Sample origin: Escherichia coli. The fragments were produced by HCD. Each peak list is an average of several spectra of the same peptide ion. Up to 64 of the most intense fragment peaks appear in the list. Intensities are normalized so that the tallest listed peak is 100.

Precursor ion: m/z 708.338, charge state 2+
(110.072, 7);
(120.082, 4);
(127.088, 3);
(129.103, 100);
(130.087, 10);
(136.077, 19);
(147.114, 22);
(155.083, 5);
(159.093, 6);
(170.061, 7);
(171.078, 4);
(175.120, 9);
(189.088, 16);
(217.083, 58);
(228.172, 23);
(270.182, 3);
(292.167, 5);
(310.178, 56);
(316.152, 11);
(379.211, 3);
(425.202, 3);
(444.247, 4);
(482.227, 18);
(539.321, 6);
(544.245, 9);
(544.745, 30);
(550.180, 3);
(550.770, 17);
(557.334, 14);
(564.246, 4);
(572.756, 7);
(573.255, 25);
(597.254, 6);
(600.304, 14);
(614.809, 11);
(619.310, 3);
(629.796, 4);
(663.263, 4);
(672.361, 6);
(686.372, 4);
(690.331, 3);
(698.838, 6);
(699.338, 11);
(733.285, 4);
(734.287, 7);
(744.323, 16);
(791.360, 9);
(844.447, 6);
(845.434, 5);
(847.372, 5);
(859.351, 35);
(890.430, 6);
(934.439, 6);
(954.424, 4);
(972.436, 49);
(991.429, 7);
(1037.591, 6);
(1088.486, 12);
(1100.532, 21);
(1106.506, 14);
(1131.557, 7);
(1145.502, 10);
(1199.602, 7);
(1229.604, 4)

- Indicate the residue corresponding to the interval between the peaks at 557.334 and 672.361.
  The gap is 115.027, which matches aspartate (D), residue mass 115.027.

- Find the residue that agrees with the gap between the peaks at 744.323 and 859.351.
  A residue mass of 115.027, that of aspartate (D), matches the observed gap of 115.028.

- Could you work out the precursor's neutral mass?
  It is 1414.661 Da, since (m/z − 1.00728) × 2 gives that value.

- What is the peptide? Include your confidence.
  {"SEVKIDFDGDYK": "confident, 99%"}

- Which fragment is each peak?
  120.082 F immonium; 129.103 y1-H2O; 130.087 y1-NH3; 136.077 Y immonium; 147.114 y1; 189.088 a2; 217.083 b2; 228.172 internal VK; 292.167 y2-H2O; 310.178 y2; 316.152 b3; 425.202 y3; 444.247 b4; 482.227 y4; 539.321 b5-H2O; 550.770 y9^2; 557.334 b5; 597.254 y5; 600.304 y10^2; 672.361 b6; 699.338 p-H2O^2; 744.323 y6; 859.351 y7; 954.424 y8-H2O; 972.436 y8; 1088.486 b10-H2O; 1100.532 y9; 1106.506 b10; 1199.602 y10

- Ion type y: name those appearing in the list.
  y1, y2, y3, y4, y5, y6, y7, y8, y9 and y10.

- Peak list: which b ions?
  b2, b3, b4, b5, b6 and b10.

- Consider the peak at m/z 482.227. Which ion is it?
  Peak at m/z 482.227, assigned y4: the last 4 residues (GDYK), charge 1+.